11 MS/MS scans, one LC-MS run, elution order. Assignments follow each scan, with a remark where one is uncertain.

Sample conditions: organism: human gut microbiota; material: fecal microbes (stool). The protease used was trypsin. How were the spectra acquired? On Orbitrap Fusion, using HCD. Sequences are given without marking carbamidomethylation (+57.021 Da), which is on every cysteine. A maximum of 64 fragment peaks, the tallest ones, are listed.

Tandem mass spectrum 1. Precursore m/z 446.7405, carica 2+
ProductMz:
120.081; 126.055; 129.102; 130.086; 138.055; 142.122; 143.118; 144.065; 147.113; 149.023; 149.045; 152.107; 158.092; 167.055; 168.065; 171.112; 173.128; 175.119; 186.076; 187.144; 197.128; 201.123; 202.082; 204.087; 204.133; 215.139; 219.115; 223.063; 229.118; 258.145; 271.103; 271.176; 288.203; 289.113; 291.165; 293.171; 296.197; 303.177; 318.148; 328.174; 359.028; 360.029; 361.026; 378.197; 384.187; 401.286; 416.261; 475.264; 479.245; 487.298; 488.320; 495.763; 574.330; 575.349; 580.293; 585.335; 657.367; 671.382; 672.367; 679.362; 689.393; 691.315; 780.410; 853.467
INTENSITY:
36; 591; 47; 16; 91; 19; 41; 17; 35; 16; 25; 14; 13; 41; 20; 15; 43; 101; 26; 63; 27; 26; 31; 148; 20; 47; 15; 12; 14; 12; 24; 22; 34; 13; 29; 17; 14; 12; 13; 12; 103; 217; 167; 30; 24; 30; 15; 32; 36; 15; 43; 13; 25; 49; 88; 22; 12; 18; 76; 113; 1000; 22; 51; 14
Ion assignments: 147.113 is y1 +K | 204.133 is y2 +G | 291.165 is y3 +S | 378.197 is y4 +S | 479.245 is y5 +T | 580.293 is y6 +T | 258.145 is b5++ | 129.102 is y1-H2O | 130.086 is y1-NH3
Peptide matches: {"KPSTTSSGK": "90%", "MWSSIIR": "5%"}
The fragments do not clearly separate these candidates.
Chemical formula: C36H65N11O15

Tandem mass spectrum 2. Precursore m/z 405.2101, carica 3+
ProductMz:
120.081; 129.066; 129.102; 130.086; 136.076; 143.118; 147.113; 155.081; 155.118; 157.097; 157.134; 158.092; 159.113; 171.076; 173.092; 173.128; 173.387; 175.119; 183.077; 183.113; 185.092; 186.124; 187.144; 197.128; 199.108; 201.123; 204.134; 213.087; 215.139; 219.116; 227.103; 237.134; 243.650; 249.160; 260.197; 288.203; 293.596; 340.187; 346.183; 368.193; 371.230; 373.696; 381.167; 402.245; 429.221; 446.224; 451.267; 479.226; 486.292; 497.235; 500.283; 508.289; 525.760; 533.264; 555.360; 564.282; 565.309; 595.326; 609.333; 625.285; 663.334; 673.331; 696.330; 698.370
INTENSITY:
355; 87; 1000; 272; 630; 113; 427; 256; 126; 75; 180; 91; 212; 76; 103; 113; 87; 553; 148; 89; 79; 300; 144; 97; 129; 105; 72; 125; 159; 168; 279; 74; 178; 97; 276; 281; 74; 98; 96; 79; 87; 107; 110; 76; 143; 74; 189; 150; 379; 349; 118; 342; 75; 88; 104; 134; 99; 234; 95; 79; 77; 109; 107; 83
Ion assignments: nothing assigned
Peptide matches: no reliable match

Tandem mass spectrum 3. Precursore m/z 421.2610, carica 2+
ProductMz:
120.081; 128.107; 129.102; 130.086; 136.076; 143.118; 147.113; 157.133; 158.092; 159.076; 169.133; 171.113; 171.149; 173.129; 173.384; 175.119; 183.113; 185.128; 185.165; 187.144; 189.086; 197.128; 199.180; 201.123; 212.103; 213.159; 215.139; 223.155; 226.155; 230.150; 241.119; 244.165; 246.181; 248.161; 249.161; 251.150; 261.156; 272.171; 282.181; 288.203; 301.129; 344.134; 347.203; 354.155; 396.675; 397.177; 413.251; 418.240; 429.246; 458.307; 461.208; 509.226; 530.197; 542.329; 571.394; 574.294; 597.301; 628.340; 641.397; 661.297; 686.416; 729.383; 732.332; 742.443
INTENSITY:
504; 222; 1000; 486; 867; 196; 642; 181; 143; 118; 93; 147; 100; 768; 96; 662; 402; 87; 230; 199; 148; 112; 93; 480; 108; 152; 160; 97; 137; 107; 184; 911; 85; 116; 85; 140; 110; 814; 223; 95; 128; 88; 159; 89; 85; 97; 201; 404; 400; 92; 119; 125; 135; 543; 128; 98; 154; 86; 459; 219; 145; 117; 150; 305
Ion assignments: 147.113 is y1 +K | 244.165 is y2 +P | 429.246 is y4 +GQ | 542.329 is y5 +L | 641.397 is y6 +V | 742.443 is y7 +T | 201.123 is b2 +VT | 129.102 is y1-H2O | 130.086 is y1-NH3 | 226.155 is y2-H2O | 183.113 is b2-H2O | 282.181 is b3-H2O | 173.129 is a2
Peptide matches: {"VTVLGQPK": "95%"}
Chemical formula: C38H68N10O11

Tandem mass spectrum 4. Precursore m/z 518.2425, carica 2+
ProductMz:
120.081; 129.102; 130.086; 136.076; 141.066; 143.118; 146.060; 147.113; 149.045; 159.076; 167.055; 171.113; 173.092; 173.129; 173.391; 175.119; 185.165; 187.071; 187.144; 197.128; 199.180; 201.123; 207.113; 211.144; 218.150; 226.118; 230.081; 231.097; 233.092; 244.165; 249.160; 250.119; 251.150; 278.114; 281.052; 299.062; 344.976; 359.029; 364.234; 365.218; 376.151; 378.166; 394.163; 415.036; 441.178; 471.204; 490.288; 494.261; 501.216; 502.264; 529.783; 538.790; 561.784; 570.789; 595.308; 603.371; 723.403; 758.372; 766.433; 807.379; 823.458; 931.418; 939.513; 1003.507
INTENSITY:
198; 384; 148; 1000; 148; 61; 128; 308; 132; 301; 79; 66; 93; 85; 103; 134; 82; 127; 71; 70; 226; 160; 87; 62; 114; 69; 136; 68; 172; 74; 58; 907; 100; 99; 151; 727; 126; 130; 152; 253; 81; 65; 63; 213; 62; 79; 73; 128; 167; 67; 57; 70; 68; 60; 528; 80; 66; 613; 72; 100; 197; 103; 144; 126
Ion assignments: 147.113 is y1 +K | 218.150 is y2 +A | 365.218 is y3 +F | 494.261 is y4 +E | 595.308 is y5 +T | 758.372 is y6 +Y | 278.114 is b2 +NY | 441.178 is b3 +Y | 129.102 is y1-H2O | 130.086 is y1-NH3 | 201.123 is y2-NH3 | 250.119 is a2 | 231.097 is internal TE | 376.151 is internal YTE-H2O | 378.166 is internal TEF | 394.163 is internal YTE | 120.081 is imm F | 136.076 is imm Y
Peptide matches: {"NYYTEFAK": "95%"}
Chemical formula: C49H66N10O15

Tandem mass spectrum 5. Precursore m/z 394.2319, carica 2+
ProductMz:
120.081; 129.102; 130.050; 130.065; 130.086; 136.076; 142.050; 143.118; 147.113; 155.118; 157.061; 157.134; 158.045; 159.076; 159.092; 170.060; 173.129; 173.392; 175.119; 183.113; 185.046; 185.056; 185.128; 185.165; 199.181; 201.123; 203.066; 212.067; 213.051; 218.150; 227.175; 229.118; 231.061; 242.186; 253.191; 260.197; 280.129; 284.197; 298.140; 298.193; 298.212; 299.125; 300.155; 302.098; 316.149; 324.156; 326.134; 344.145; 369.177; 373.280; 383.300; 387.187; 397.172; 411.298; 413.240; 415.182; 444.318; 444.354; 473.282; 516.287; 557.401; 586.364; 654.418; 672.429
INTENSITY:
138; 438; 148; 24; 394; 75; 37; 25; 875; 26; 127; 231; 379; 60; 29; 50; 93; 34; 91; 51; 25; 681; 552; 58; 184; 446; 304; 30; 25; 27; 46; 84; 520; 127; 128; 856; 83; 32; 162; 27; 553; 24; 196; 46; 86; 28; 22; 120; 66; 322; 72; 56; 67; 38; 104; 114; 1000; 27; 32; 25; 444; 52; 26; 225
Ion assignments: 147.113 is y1 +K | 260.197 is y2 +L | 373.280 is y3 +L | 444.318 is y4 +A | 557.401 is y5 +L | 672.429 is y6 +D | 231.061 is b2 +DD | 344.145 is b3 +L | 415.182 is b4 +A | 129.102 is y1-H2O | 130.086 is y1-NH3 | 242.186 is y2-H2O | 654.418 is y6-H2O | 213.051 is b2-H2O | 326.134 is b3-H2O | 397.172 is b4-H2O | 203.066 is a2 | 316.149 is a3 | 387.187 is a4 | 157.134 is internal LA-CO | 185.128 is internal LA | 199.181 is internal LL-CO | 201.123 is internal DL-CO | 227.175 is internal LL | 229.118 is internal DL | 298.212 is internal LAL | 300.155 is internal DLA | 411.298 is internal LALL | 413.240 is internal DLAL
Peptide matches: {"DDLALLK": "45%", "DDIALLK": "45%"}
Mass alone cannot separate the I and L versions.

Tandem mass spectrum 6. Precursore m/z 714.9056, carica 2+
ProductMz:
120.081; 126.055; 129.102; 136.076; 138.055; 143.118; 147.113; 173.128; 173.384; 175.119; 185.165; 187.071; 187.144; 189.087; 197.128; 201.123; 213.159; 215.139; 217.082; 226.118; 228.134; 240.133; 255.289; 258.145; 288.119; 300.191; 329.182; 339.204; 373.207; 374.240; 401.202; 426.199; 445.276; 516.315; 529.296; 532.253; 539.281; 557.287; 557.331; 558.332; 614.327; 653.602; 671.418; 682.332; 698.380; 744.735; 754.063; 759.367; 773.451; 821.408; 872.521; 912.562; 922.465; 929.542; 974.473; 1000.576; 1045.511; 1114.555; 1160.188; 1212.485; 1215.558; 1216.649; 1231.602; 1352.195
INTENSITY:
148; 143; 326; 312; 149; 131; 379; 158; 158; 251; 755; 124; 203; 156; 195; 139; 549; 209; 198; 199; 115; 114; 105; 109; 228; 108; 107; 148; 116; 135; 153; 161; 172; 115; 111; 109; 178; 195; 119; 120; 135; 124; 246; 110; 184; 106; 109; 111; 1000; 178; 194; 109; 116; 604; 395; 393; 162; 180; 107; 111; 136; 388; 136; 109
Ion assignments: nothing assigned
Peptide matches: unidentified

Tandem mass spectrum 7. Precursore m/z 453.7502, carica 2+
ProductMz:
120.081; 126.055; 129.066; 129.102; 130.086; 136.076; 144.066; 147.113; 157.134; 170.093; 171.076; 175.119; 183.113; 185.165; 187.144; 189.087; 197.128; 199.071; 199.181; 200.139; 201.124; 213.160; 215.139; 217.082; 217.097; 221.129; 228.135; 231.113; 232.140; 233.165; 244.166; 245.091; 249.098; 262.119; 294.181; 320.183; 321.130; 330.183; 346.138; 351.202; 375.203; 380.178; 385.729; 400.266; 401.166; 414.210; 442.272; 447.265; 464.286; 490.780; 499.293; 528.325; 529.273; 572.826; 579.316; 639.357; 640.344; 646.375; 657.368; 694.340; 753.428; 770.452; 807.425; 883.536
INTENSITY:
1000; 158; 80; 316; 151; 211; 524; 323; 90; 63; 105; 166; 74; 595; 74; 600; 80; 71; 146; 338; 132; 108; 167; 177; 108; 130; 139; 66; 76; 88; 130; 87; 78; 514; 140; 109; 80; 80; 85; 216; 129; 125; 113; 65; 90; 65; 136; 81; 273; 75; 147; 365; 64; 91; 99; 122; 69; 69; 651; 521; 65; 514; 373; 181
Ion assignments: 147.113 is y1 +K | 294.181 is y2 +F | 351.202 is y3 +G | 464.286 is y4 +L | 579.316 is y5 +D | 694.340 is y6 +D | 807.425 is y7 +L | 213.160 is b2 +VL | 129.102 is y1-H2O | 130.086 is y1-NH3 | 447.265 is y4-NH3 | 185.165 is a2 | 401.166 is internal DDLG | 120.081 is imm F
Peptide matches: {"VLDDLGFK": "99%"}
Chemical formula: C42H67N9O13

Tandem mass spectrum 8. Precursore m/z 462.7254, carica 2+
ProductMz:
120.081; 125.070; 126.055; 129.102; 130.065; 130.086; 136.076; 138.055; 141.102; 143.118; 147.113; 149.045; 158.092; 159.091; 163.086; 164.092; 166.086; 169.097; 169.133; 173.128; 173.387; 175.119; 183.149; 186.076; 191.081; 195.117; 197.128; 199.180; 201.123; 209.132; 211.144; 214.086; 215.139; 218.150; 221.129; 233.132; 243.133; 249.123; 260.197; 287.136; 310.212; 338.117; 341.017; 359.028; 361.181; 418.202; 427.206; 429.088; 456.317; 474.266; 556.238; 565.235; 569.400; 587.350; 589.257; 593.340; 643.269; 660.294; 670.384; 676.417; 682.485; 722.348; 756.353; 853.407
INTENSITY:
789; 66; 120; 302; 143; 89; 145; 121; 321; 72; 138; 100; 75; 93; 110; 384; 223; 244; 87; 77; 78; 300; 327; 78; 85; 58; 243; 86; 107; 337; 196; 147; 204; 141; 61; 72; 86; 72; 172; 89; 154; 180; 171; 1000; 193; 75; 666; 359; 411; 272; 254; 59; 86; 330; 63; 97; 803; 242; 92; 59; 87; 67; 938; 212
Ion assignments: nothing assigned
Peptide matches: unidentified

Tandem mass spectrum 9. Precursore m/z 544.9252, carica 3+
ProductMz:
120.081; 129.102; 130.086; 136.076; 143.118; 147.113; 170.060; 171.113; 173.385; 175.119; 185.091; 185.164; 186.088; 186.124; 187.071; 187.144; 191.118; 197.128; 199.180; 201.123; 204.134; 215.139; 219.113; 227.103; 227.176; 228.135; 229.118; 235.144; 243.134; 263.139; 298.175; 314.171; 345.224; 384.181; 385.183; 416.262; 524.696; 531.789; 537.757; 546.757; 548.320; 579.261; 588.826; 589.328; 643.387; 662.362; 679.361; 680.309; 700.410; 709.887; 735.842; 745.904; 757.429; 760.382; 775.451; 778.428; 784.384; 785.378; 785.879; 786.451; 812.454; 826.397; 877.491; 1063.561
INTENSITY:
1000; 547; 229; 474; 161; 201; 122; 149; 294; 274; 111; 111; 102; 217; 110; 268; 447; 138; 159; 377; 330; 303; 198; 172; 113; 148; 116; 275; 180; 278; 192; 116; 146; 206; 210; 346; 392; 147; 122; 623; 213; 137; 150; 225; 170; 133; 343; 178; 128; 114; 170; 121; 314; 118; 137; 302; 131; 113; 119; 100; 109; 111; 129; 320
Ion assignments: nothing assigned
Peptide matches: not identified

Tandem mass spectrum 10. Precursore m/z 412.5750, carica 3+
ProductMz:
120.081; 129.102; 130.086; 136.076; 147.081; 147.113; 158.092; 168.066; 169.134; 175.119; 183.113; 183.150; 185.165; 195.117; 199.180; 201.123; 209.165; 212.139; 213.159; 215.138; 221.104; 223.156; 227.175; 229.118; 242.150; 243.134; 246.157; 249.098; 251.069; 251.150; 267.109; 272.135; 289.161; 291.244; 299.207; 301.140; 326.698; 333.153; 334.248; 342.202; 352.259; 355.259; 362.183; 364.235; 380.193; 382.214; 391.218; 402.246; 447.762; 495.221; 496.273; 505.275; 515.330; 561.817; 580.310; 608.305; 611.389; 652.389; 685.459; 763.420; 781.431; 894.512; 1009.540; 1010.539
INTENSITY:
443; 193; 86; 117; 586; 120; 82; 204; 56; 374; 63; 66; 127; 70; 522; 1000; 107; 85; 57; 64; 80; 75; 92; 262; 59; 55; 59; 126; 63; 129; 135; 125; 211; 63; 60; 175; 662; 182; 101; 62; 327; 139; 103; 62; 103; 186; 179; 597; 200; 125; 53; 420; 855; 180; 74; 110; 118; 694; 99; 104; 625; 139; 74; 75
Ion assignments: 147.113 is y1 +K | 781.431 is y6 | 391.218 is y6++ | 894.512 is y7 +I | 447.762 is y7++ | 1009.540 is y8 +D | 505.275 is y8++ | 561.817 is y9++ +I | 227.175 is b2 +II | 342.202 is b3 +D | 129.102 is y1-H2O | 130.086 is y1-NH3 | 763.420 is y6-H2O | 382.214 is y6-H2O++ | 496.273 is y8-H2O++ | 209.165 is b2-H2O | 199.180 is a2 | 120.081 is imm F | 1010.539 is y8 M+1
Peptide matches: {"IIDIFMKDLK": "70%"}

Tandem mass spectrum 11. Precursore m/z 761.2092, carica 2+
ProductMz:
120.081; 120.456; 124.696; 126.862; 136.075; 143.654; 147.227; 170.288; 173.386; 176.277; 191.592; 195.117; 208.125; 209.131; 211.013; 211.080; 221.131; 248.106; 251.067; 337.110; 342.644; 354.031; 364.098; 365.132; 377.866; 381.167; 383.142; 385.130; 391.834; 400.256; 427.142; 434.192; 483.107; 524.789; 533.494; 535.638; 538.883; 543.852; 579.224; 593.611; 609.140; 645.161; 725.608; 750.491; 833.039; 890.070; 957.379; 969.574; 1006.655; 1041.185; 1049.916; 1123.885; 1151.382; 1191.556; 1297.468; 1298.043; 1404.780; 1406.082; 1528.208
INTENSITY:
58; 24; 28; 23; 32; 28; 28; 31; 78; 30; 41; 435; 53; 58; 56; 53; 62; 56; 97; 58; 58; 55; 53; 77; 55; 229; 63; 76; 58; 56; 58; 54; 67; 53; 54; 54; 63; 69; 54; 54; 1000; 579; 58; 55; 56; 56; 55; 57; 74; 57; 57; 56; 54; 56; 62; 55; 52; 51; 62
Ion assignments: nothing assigned
Peptide matches: no reliable match